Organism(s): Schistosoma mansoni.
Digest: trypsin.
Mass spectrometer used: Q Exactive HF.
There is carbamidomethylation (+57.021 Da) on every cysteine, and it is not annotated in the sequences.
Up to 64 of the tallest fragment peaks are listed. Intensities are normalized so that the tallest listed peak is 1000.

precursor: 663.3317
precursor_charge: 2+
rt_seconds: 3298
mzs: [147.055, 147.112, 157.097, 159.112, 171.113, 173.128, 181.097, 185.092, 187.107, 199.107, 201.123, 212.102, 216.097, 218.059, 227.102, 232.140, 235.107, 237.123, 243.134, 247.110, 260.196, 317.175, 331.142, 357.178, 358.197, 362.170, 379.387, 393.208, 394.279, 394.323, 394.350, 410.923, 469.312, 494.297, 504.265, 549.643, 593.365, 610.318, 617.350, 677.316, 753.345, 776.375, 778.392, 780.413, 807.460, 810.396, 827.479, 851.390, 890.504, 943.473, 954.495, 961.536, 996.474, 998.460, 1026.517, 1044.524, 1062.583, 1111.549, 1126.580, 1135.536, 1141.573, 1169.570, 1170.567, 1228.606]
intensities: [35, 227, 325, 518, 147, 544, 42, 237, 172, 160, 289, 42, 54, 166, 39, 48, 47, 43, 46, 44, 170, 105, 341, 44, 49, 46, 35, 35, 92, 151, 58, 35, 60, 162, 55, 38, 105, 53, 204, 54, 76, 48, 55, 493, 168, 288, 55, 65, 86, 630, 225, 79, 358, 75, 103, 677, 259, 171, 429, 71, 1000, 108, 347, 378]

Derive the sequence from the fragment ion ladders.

Precursor record: m/z 663.3317 | charge 2+ | neutral mass 1324.649 Da.

From the C-terminus, the y series, with water plus one proton (19.018) as its origin:
y1 147.112: +128.094 = K
y2 260.196: +113.084 = L/I
y4 504.265: +244.069 = a gap that may be D + E, or M(+15.99) + P (this step gives no order)
y5 617.350: +113.085 = L/I
y6 780.413: +163.063 = Y
y7 943.473: +163.060 = Y
y8 1044.524: +101.051 = T
y9 1141.573: +97.049 = P
y10 1228.606: +87.033 = S
Whole peptide (MH+) minus the last y ion: 97.05 = P

Sequence with mass gaps: PSPTYYL<244.069>LK. Read L as L or I.

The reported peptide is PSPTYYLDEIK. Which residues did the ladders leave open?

DE weighs 244.070, for the gap of 244.069.
The whole peptide comes to 1324.655 Da, against 1324.649 measured.

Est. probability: 99%
Ion assignments: 147.112 y1, 157.097 a2, 185.092 b2, 260.196 y2, 362.170 PTY internal, 504.265 y4, 617.350 y5, 753.345 PTYYLD internal, 780.413 y6, 943.473 y7, 1026.517 y8-H2O, 1044.524 y8, 1141.573 y9, 1228.606 y10